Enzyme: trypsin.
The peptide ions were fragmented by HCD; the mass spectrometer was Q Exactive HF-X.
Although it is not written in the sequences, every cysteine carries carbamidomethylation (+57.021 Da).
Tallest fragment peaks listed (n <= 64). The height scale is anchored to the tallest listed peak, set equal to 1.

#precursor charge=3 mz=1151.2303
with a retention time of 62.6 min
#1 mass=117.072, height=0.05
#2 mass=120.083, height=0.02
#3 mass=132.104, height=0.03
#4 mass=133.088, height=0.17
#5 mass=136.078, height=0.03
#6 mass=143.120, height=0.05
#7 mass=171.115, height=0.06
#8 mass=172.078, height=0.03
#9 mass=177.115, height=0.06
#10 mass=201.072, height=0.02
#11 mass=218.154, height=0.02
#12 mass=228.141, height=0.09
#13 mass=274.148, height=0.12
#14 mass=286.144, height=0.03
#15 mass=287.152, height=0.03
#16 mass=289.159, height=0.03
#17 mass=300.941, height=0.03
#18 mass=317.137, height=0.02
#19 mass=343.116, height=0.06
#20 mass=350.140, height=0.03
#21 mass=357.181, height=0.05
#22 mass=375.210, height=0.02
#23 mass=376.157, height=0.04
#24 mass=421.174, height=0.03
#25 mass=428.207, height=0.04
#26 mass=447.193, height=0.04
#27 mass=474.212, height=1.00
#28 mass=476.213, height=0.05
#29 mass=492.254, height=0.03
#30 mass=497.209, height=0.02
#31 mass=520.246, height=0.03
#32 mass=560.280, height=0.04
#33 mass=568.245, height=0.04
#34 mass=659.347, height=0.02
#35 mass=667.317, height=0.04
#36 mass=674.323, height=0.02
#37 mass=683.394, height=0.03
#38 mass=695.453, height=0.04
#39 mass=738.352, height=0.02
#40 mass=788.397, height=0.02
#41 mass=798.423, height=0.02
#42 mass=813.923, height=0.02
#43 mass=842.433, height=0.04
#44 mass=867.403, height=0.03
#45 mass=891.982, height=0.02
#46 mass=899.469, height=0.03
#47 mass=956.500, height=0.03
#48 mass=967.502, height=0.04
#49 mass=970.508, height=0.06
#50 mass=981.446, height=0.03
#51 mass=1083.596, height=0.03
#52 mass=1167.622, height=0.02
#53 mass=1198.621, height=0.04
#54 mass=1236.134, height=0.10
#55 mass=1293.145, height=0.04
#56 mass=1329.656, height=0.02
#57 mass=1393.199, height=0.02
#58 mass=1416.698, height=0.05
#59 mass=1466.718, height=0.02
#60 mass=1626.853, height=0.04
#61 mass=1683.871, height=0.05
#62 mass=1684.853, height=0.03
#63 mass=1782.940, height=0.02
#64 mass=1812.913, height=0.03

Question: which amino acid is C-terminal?
It is lysine (K).

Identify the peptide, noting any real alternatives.
* AVADYFAENPYDAIVEGPISMDIATDAHSAVAK (prob. 99%)

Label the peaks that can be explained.
imm. F = 120.083, imm. Y = 136.078, a2 = 143.120, b2 = 171.115, y2 = 218.154, internal-VAD = 286.144, internal-ADY = 350.140, b4 = 357.181, internal-PYD = 376.157, internal-PYDA = 447.193, a5 = 492.254, internal-ADYF = 497.209, b5 = 520.246, internal-PYDAI = 560.280, internal-PYDAIV = 659.347, b6 = 667.317, y7 = 683.394, b7 = 738.352, y8 = 798.423, y16(2+) = 813.923, y17(2+) = 842.433, b8 = 867.403, y9 = 899.469, y19(2+) = 956.500, y10 = 970.508, b9 = 981.446, y11 = 1083.596, y12 = 1198.621, y24(2+) = 1236.134, y25(2+) = 1293.145, y13 = 1329.656, y27(2+) = 1393.199, y14 = 1416.698, y28(2+) = 1466.718, y16 = 1626.853, y17 = 1683.871, y18 = 1812.913

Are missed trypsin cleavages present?
Zero.